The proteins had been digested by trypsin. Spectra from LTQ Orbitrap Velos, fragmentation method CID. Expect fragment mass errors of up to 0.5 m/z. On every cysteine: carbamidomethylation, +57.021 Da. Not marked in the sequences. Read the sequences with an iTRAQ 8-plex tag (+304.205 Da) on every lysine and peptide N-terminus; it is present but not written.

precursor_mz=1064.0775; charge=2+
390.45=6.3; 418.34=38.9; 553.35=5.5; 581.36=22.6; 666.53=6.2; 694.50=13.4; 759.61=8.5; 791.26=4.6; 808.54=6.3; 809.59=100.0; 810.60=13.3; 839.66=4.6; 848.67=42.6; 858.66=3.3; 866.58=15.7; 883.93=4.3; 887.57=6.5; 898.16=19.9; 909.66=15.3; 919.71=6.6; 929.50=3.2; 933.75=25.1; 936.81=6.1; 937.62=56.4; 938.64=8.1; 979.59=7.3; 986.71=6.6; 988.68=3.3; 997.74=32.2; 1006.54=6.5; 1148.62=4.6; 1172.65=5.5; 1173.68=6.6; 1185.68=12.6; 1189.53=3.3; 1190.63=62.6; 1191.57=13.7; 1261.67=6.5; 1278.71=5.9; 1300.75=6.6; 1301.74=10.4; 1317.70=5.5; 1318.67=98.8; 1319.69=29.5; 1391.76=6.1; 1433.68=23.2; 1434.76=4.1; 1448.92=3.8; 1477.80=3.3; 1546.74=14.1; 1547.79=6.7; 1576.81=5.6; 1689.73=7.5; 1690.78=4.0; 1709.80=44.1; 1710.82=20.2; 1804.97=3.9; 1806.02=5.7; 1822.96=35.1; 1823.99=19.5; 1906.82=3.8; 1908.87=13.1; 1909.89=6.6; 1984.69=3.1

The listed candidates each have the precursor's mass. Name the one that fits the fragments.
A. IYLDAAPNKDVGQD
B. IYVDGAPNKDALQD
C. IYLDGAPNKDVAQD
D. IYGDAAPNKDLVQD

C

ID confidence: 99%
Peak identities: 979.59 [y6], 1190.63 [y8], 1261.67 [y9], 1318.67 [y10], 1433.68 [y11], 1546.74 [y12], 1709.80 [y13], 418.34 [b1], 581.36 [b2], 694.50 [b3], 809.59 [b4], 866.58 [b5], 937.62 [b6], 1148.62 [b8], 898.16 [b11++], 933.75 [b12++], 997.74 [b13++], 1172.65 [y8-H2O], 1173.68 [y8-NH3], 1300.75 [y10-H2O], 1301.74 [y10-NH3], 919.71 [b6-H2O], 390.45 [a1], 553.35 [a2], 666.53 [a3], 909.66 [a6], 1006.54 [a7], 848.67 [b10++ or b5-H2O], 810.60 [b4 isotope], 938.64 [b6 isotope], 1191.57 [y8 isotope], 1319.69 [y10 isotope], 1434.76 [y11 isotope], 1547.79 [y12 isotope], 1710.82 [y13 isotope]